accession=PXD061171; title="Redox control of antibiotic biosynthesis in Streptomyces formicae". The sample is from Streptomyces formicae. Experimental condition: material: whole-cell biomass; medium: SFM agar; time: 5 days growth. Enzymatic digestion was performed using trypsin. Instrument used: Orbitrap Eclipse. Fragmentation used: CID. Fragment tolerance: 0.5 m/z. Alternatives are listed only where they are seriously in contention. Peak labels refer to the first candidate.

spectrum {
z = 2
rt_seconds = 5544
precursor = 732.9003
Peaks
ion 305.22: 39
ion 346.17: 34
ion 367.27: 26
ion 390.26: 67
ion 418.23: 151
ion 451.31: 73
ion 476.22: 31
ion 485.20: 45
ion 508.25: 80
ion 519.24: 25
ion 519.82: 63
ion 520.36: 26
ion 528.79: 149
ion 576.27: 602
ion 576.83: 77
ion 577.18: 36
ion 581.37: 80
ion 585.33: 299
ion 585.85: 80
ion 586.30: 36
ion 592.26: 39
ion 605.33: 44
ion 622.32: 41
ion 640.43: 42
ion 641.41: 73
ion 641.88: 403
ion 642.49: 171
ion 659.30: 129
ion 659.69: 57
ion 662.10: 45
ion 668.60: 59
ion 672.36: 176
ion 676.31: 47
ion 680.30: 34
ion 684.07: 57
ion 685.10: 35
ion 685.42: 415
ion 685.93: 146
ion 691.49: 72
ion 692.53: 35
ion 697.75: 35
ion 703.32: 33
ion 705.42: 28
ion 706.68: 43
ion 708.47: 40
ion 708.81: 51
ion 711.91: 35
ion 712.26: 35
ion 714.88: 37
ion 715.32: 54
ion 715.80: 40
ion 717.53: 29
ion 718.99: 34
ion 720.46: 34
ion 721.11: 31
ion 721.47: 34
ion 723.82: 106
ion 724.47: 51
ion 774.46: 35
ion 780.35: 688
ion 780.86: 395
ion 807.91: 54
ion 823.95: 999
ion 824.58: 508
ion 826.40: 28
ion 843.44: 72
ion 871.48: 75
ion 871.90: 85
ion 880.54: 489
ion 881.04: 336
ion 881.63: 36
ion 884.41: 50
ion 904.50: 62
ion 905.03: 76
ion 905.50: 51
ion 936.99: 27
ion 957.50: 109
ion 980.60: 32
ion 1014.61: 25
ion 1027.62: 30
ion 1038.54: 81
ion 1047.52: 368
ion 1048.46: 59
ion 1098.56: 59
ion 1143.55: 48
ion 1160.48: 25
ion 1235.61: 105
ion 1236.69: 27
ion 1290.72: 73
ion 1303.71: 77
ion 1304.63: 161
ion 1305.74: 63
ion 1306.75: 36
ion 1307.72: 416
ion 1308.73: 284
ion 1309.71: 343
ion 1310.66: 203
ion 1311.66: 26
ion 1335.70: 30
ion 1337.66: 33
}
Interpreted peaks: 508.25 y3 +WFR, 622.32 y4 +N, 721.47 y5 +V, 884.41 y6 +Y, 1047.52 y7 +Y, 418.23 b1 +[TMTpro]-I, 581.37 b2 +Y, 843.44 b4 +YV, 957.50 b5 +N, 1143.55 b6 +W, 1290.72 b7 +F, 305.22 y2-NH3, 605.33 y4-NH3, 390.26 a1, 723.82 parent-H2O^2, 1048.46 y7 13C
Sequence: [TMTpro]-IYYVNWFR (prob. 90%)
Modifications: a TMTpro tag on the N-terminus | Calculated mass: 1463.7886 Da | Mass error: -1.7 ppm | Share of listed intensity explained: 12% | Bonds covered: 7 of 7 | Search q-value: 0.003 | Protein: Phosphoenolpyruvate carboxykinase [GTP] (pckG, A0A291QF74) | Organism: Streptomyces formicae | Residues the ladder does not order: none